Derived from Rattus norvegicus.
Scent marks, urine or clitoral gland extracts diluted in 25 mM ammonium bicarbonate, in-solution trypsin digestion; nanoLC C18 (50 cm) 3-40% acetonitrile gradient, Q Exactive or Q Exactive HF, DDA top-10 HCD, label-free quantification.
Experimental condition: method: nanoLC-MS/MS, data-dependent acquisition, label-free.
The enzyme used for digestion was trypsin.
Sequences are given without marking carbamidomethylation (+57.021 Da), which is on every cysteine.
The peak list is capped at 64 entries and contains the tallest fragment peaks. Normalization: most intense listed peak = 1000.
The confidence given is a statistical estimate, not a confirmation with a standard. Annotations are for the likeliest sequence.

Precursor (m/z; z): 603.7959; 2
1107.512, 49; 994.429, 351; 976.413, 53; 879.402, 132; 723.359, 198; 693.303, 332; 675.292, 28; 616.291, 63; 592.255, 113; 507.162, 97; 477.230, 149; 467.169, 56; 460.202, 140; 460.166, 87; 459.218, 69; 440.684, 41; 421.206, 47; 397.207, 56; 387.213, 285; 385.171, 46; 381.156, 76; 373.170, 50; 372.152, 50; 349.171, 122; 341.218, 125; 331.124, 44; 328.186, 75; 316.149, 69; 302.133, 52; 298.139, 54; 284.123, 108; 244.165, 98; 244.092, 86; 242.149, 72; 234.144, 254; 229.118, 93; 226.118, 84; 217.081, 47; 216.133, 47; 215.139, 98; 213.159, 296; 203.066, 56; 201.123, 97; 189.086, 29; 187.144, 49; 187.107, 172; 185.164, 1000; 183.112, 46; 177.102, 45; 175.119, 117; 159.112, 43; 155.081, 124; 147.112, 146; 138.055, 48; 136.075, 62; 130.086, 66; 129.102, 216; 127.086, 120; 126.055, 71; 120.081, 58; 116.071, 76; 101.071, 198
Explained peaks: 147.112 -> y1 +K, 234.144 -> y2 +S, 349.171 -> y3 +D, 477.230 -> y4 +Q, 592.255 -> y5 +D, 693.303 -> y6 +T, 879.402 -> y8 +SV, 994.429 -> y9 +D, 1107.512 -> y10 +L, 213.159 -> b2 +VL, 328.186 -> b3 +D, 129.102 -> y1-18, 130.086 -> y1-17, 216.133 -> y2-18, 459.218 -> y4-18, 460.202 -> y4-17, 675.292 -> y6-18, 976.413 -> y9-18, 397.207 -> b4-18, 185.164 -> a2, 159.112 -> internal SV-28, 183.112 -> internal VT-18, 187.107 -> internal SV, 189.086 -> internal TD-28, 201.123 -> internal VT, 203.066 -> internal DS, 217.081 -> internal TD, 229.118 -> internal LD, 244.092 -> internal DQ, 284.123 -> internal DSV-18, 298.139 -> internal LDS-18, 302.133 -> internal DSV, 316.149 -> internal LDS, 331.124 -> internal QDS, 460.166 -> internal TDQD, 101.071 -> imm Q
Interpretation: VLDSVTDQDSK
Probability correct: 0.99
Modified residues: none
Chemical formula: C49H83N13O22
Calculated monoisotopic mass: 1205.5776 Da
Peptide ends: one end was not made by the enzyme